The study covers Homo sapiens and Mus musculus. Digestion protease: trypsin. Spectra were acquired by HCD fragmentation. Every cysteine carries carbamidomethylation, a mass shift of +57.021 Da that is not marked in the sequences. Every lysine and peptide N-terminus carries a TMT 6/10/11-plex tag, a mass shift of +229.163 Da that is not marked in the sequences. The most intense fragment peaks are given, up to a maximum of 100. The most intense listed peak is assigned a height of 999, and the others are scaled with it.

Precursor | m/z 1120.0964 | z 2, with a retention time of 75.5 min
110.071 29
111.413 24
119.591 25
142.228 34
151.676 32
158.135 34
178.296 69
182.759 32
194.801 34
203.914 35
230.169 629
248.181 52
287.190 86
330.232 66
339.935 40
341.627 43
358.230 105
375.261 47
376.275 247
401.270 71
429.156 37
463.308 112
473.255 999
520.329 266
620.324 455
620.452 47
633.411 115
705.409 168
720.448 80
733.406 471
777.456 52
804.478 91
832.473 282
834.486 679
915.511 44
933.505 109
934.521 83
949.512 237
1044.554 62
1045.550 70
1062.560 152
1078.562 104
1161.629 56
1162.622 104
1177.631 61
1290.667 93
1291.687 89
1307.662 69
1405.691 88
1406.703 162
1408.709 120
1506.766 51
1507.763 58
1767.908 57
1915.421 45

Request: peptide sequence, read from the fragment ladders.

At charge 2+, a precursor m/z of 1120.0964 gives a neutral mass of 2238.178 Da.

y ladder from the C-terminus, baseline water + proton = 19.018:
y1 376.275: +357.257 = K(+229.16)
y2 463.308: +87.033 = S
y3 520.329: +57.021 = G
y4 633.411: +113.082 = L/I
y5 720.448: +87.037 = S
y6 777.456: +57.008 = G
y7 834.486: +57.030 = G
y8 949.512: +115.026 = tentatively D
y9 1078.562: +129.050 = E
y10 1177.631: +99.069 = V
Taking the last y ion from MH+ leaves 1061.55 = a stretch that the mass alone does not identify

Series: b; read from: N-terminus; start: a proton (1.007):
b1 287.190: +286.183 = G with the terminal +229.16
b2 358.230: +71.040 = A
b3 473.255: +115.025 = D
b4 620.324: +147.069 = F
b5 733.406: +113.082 = L/I
b6 832.473: +99.067 = V
b8 1062.560: +230.087 = maybe E + T; order not shown
b9 1161.629: +99.069 = V
b10 1290.667: +129.038 = E
b11 1405.691: +115.024 = tentatively D

These steps get as far as GADFLV<230.087>VE<115.024>GGSLGSK, leaving the gaps open. L stands for leucine or isoleucine, which have the same mass.

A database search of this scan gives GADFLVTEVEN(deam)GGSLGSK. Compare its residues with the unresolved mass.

230.087: TE, 230.090 by calculation
115.024: N(deam), 115.027 by calculation
Peptide mass: 2238.179 Da (calculated).

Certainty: 99%
Peak annotations: whole tag (230.169), b1 (287.190), a2 (330.232), b2 (358.230), y1 (376.275), y2 (463.308), b3 (473.255), y3 (520.329), b4 (620.324), y4 (633.411), a5 (705.409), y5 (720.448), b5 (733.406), y6 (777.456), a6 (804.478), b6 (832.473), y7 (834.486), b7-H2O (915.511), y8 (949.512), b8-H2O (1044.554), b8-H2O isotope (1045.550), b8 (1062.560), y9 (1078.562), b9 (1161.629), y10 (1177.631), b10 (1290.667), b11 (1405.691), y13 (1506.766), y13 isotope (1507.763)